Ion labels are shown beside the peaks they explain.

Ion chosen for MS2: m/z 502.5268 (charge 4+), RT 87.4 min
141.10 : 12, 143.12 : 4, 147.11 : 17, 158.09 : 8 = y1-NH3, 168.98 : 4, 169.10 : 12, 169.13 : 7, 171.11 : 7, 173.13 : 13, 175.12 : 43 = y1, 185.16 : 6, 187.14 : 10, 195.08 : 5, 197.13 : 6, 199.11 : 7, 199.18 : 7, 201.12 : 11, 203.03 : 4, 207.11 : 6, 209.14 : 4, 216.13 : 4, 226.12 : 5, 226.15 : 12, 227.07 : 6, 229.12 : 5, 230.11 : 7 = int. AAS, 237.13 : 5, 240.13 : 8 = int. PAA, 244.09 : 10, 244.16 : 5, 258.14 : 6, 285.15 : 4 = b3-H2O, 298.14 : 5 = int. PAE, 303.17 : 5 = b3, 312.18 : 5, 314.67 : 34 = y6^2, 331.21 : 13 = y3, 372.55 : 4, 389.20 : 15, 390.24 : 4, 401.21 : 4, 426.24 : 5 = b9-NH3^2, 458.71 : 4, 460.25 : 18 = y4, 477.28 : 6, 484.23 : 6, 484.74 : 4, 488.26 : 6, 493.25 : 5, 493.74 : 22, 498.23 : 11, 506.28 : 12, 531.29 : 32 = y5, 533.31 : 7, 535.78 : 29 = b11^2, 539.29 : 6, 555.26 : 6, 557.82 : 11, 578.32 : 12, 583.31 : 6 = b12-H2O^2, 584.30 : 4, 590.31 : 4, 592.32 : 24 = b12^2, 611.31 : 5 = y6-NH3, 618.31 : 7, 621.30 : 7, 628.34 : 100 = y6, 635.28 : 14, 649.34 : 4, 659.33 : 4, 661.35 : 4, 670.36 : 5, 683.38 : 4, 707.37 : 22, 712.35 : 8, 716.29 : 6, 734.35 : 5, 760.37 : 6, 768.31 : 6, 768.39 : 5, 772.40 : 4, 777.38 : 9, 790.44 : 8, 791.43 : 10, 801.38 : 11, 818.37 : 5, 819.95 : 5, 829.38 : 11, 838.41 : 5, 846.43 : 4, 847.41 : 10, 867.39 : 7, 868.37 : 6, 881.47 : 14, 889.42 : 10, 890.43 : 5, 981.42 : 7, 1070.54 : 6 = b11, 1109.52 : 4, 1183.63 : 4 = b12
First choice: SSKPTKPAASDLPVPAEGVR
Chance of being right: 90%
PTMs: none; Chemical formula: C87H147N25O29; Intensity explained: 37%; Measured neutral mass: 2006.078 Da

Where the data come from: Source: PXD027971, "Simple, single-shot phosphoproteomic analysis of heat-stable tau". Species listed for the study: Macaca mulatta and Rattus norvegicus. Conditions of this sample: material: dorsolateral prefrontal cortex; time: 28.6 years of age; age group: aged; extract: heat-stable fraction, total lysate (unenriched). Proteolysis was carried out with trypsin. The experiment used Q Exactive as its mass spectrometer.